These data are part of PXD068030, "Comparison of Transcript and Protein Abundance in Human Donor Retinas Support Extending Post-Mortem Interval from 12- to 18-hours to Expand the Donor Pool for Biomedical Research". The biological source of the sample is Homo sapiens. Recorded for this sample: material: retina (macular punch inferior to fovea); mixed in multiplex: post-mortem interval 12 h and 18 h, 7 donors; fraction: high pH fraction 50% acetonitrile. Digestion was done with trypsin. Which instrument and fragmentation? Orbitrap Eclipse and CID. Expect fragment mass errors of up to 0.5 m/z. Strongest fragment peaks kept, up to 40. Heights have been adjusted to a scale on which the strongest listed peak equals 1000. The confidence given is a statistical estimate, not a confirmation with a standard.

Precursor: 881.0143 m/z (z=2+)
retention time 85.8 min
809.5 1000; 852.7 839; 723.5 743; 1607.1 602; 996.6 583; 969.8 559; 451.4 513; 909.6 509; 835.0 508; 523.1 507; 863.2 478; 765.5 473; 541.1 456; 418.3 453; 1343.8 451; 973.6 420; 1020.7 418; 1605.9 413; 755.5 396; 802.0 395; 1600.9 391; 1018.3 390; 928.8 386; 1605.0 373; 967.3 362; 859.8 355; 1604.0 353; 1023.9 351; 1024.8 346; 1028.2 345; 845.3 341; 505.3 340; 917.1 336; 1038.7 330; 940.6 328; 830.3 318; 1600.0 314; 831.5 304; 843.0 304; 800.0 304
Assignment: [TMTpro]-LSFLSWGTNK[TMTpro]
Confidence: 99%
Mods: a TMTpro tag on the N-terminus and a TMTpro tag on K10; Theoretical neutral mass: 1760.0118 Da; Bond coverage: 6 of 9; Measured neutral mass: 1760.014 Da; Residues whose order the peaks leave open: F3-L4, G7-N9
Interpreted peaks: 852.7 -> b_5 | 723.5 -> y_4 | 996.6 -> y_6 | 451.4 -> y_1 | 909.6 -> y_5 | 765.5 -> b_4 | 418.3 -> b_1 | 1343.8 -> y_9 | 1020.7 -> b_6-H2O | 505.3 -> b_2 | 1038.7 -> b_6